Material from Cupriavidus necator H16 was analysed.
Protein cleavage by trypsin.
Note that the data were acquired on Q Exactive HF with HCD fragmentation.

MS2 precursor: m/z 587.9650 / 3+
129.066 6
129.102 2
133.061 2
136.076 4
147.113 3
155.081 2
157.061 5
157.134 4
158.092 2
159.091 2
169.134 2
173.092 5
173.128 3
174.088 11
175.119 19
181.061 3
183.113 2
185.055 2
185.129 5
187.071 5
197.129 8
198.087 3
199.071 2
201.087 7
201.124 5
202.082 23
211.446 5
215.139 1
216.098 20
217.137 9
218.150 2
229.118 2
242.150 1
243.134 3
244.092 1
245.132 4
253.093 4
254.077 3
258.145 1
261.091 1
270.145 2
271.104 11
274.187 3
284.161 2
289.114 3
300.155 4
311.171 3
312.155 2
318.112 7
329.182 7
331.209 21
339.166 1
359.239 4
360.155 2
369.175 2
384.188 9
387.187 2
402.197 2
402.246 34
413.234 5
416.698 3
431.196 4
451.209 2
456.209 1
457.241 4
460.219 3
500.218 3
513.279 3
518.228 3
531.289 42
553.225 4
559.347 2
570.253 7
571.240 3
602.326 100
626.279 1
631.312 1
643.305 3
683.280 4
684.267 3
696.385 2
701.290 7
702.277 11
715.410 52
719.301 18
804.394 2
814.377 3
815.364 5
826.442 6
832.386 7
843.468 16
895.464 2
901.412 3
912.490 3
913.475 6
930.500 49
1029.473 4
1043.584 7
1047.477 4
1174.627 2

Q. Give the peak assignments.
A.
y1: 175.119
y2: 274.187
y3: 331.209
y4: 402.246
y5: 531.289
y6: 602.326
y7: 715.410
y8: 843.468
y9: 930.500
y10: 1043.584
y11: 1174.627
b2: 202.082
b3: 289.114
b4: 402.197
b7: 719.301
b8: 832.386
b10: 1047.477
y1-NH3: 158.092
y5-H2O: 513.279
y8-NH3: 826.442
y8-H2O++: 413.234
y9-H2O: 912.490
y9-NH3: 913.475
y9-NH3++: 457.241
b2-NH3: 185.055
b3-H2O: 271.104
b4-H2O: 384.188
b6-H2O: 570.253
b6-NH3: 571.240
b7-H2O: 701.290
b7-NH3: 702.277
b8-H2O: 814.377
b8-NH3: 815.364
b9-H2O: 901.412
b10-H2O: 1029.473
a2: 174.088
a8: 804.394
internal AG: 129.066
internal LA-CO: 157.134
internal AE-CO: 173.092
internal SL-CO: 173.128
internal SL-H2O: 183.113
internal LA: 185.129
internal GE: 187.071
internal SQ-H2O: 198.087
internal AE: 201.087
internal SL: 201.124
internal SQ: 216.098
internal MI-CO: 217.137
internal QL: 242.150
internal MI: 245.132
internal SLG: 258.145
internal EM: 261.091
internal LGE: 300.155
internal ISQ-H2O: 311.171
internal GEM: 318.112
internal ISQ: 329.182
internal SLGE: 387.187
internal LGEM: 431.196
internal MISQ: 460.219

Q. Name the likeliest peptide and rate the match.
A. NSSLGEMISQLAEAGVR
Assignment confidence: 99%

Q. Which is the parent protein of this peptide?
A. Phosphoenolpyruvate synthase (ppsA, Q0KA33), residues 29 to 45.

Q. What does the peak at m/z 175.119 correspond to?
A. The ion observed at m/z 175.119 is y1. It represents the last residue (R), charge 1+.

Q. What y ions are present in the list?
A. y1, y2, y3, y4, y5, y6, y7, y8, y9, y10 and y11.